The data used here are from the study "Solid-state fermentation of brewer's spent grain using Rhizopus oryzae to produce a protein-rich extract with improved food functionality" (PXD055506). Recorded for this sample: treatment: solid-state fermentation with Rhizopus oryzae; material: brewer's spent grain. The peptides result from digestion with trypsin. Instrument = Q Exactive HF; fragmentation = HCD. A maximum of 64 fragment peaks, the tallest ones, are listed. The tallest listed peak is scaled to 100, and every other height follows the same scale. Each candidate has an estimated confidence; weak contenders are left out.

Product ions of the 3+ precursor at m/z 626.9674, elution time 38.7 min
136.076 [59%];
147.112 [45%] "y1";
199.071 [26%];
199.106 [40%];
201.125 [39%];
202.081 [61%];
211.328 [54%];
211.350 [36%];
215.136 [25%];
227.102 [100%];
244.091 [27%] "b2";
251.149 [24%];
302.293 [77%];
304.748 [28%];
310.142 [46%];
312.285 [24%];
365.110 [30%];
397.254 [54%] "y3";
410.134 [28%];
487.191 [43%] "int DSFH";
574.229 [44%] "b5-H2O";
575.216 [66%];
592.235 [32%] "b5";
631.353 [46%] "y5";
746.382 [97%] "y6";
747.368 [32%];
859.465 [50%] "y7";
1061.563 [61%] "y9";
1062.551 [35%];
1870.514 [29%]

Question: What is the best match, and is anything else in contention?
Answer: QDSNFPETTLDSFHLK
Reliability: near certain, 99%

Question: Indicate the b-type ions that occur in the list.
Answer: b2 and b5.

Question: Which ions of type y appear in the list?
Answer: y1, y3, y5, y6, y7 and y9.

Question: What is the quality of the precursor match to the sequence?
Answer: m/z (calc) = 626.9671; error = +0.4 ppm.

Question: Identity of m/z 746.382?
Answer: Assignment for m/z 746.382: y6, i.e. the last 6 residues (DSFHLK), charge 1+.